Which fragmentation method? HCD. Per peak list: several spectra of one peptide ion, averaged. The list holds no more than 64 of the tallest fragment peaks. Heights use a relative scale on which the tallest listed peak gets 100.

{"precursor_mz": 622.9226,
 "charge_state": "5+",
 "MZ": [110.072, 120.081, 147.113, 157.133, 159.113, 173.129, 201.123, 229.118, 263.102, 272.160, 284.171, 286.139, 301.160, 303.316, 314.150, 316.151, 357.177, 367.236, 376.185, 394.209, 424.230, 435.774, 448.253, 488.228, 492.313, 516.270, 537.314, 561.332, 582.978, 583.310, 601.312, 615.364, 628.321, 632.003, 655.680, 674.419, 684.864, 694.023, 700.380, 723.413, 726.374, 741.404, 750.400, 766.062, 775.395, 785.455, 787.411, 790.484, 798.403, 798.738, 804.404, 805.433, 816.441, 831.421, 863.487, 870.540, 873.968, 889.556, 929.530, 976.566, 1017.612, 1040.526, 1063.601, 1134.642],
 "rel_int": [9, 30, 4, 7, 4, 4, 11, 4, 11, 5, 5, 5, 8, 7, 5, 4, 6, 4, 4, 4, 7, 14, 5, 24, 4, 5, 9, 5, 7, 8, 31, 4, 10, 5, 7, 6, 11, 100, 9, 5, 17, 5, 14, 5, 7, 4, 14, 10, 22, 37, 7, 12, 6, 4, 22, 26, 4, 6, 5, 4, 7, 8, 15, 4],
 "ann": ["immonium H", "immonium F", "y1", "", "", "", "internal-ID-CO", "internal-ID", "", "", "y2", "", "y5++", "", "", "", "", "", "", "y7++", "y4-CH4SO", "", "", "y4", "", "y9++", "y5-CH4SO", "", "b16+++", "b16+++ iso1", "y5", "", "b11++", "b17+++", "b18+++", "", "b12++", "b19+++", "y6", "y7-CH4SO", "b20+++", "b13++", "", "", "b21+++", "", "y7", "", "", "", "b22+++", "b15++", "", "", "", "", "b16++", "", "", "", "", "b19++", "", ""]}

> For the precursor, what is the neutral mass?
The calculation (m/z − 1.00728) × 5 returns 3109.577 Da.

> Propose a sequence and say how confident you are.
SDRIDRDVINALIAGHFADPFSVLGM[Oxidation]HK
P(correct): 99%

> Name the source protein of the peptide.
1,4-alpha-glucan branching enzyme GlgB (glgB, P07762), residues 2 to 29.

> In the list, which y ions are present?
y1, y2, y4, y5, y6, y7 and y9.

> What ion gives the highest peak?
m/z 694.023 = b19+++; the first 19 residues (SDRIDRDVINALIAGHFAD), charge 3+.